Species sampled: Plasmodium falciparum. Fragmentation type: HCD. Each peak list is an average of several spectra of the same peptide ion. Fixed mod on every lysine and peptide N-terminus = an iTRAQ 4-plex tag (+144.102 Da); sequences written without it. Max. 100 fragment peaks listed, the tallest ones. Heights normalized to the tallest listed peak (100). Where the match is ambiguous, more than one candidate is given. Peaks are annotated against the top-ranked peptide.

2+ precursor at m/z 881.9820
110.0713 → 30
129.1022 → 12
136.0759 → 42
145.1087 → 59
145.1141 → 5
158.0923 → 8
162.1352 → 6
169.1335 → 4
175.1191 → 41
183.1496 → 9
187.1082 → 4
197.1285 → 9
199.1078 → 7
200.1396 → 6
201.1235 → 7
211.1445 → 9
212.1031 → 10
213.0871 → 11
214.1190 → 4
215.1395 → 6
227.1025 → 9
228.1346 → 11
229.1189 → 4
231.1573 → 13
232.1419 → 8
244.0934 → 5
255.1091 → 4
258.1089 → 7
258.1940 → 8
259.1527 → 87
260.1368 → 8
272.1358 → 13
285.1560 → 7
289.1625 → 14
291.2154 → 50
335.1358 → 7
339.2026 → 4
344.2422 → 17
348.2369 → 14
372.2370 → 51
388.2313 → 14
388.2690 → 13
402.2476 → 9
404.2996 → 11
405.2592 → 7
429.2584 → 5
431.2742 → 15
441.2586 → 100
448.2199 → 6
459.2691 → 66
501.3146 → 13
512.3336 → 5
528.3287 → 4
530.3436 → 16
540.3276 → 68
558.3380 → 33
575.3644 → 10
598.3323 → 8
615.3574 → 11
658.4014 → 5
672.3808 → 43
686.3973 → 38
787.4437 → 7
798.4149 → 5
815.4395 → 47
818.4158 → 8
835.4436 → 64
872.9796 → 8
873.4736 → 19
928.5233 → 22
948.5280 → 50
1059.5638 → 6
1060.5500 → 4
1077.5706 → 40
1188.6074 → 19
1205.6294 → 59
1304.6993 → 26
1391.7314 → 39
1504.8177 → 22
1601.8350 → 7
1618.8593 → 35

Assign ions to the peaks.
{"175.1191": "y1", "289.1625": "y2", "388.2313": "y3", "501.3146": "y4", "615.3574": "y5", "672.3808": "y6", "835.4436": "y7", "948.5280": "y8", "1077.5706": "y9", "1205.6294": "y10", "1304.6993": "y11", "1391.7314": "y12", "1504.8177": "y13", "259.1527": "b1", "372.2370": "b2", "459.2691": "b3", "558.3380": "b4", "686.3973": "b5", "815.4395": "b6", "928.5233": "b7", "158.0923": "y1-NH3", "272.1358": "y2-NH3", "598.3323": "y5-NH3", "818.4158": "y7-NH3", "1059.5638": "y9-H2O", "1060.5500": "y9-NH3", "1188.6074": "y10-NH3", "441.2586": "b3-H2O", "540.3276": "b4-H2O", "798.4149": "b6-NH3", "231.1573": "a1", "344.2422": "a2", "431.2742": "a3", "530.3436": "a4", "658.4014": "a5", "787.4437": "a6", "872.9796": "prec-H2O++", "873.4736": "prec-NH3++", "187.1082": "internal SV", "200.1396": "internal VQ-CO", "201.1235": "internal LS", "214.1190": "internal VN", "228.1346": "internal VQ", "258.1089": "internal QE", "285.1560": "internal GNL", "335.1358": "internal YGN", "448.2199": "internal IYGN", "136.0759": "Imm-Y", "145.1087": "intact tag"}

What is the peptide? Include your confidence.
NLSVQEIYGNLVNR
Confidence: 99%